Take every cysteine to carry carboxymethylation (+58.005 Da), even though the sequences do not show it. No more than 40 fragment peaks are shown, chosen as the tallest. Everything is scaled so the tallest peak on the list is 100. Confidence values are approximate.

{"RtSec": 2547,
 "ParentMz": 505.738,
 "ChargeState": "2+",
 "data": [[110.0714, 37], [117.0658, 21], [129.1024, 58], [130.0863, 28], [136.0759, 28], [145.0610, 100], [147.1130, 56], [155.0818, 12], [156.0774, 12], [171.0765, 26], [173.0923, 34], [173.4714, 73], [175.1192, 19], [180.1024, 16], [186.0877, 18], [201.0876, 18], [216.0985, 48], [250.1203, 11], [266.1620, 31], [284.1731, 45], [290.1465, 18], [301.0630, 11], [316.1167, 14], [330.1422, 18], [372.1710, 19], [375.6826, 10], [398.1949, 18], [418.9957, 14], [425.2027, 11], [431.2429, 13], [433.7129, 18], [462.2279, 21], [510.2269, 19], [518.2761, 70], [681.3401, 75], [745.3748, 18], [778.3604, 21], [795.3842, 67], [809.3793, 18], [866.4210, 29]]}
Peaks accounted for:
ion	m/z
H immonium	110.0714
a2	117.0658
y1-H2O	129.1024
y1-NH3	130.0863
Y immonium	136.0759
b2	145.0610
y1	147.1130
int(AN)	186.0877
b3	216.0985
y2-H2O	266.1620
y2	284.1731
b4	330.1422
int(SFH)	372.1710
y6++	398.1949
y7-NH3++	425.2027
y3	431.2429
y7++	433.7129
y8++	462.2279
y4	518.2761
y5	681.3401
y6-NH3	778.3604
y6	795.3842
y7	866.4210
Interpretation: SGANYSFHK
Probability correct: 99%
Next best: none
Modifications: none
Formula: C45H63N13O14
Monoisotopic mass: 1009.4617 Da
Intensity explained: 71%
Bond coverage: 8 of 8
Source protein: Drebrin-like protein (DBNL, Q9UJU6)
Protein positions: 136-144
Organism: Homo sapiens
Termini: one end was not made by the enzyme
Stretches of unproven order: none

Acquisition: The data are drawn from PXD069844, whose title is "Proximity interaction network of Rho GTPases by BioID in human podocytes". Derived from Homo sapiens. Experimental condition: material: immortalized podocytes, streptavidin pulldown; treatment: BioID bait Rac1; genotype: wild type. Protein cleavage by trypsin. The instrument was Orbitrap Fusion.